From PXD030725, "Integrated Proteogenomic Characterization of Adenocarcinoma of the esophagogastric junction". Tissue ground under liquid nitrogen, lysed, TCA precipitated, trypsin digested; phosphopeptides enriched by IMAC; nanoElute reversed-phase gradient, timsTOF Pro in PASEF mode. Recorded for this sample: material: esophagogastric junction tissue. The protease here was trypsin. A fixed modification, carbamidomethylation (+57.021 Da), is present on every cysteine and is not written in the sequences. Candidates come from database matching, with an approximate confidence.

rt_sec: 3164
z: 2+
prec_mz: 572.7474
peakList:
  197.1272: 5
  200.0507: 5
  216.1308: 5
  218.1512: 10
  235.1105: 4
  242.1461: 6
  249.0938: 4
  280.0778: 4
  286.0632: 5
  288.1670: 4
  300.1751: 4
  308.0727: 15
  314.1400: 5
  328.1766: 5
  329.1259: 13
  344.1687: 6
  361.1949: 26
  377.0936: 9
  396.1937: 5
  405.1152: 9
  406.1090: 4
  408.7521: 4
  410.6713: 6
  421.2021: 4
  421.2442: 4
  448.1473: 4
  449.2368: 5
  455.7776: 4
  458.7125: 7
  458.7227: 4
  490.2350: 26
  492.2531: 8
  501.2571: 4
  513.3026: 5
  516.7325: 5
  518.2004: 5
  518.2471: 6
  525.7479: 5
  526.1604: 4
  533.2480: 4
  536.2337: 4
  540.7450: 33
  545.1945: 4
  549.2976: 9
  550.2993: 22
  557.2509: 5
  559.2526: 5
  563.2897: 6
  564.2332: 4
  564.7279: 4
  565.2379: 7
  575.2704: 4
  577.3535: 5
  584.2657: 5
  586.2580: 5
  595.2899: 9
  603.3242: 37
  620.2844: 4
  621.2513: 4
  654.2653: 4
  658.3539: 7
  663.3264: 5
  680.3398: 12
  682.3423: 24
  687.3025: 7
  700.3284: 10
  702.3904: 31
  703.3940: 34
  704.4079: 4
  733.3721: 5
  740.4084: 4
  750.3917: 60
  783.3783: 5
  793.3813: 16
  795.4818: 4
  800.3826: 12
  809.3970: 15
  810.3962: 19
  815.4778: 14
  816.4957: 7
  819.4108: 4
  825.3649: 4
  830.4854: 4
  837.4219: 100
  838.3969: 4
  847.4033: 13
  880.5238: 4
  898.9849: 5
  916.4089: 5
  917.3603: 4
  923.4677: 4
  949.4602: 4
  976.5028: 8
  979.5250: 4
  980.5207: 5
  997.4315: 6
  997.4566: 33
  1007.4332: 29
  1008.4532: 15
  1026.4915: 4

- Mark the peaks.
  y(2) (361.1949), y(3) (490.2350), y(4) (603.3242), y(5) (750.3917), y(6) (837.4219), y(7) (997.4566), b(2) (308.0727), y(2)-NH3 (344.1687), y(5)-NH3 (733.3721), y(6)-H2O (819.4108), b(3)-H2O (377.0936), a(2) (280.0778), p-CH4SO++ (540.7450), p-NH3++ (564.2332)

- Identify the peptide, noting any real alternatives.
  M(ox)CSFLEWR, firm

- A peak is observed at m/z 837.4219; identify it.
  m/z 837.4219: y(6), the last 6 residues (SFLEWR), charge 1+.

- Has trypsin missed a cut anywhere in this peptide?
  Zero.

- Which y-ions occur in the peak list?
  y2, y3, y4, y5, y6 and y7.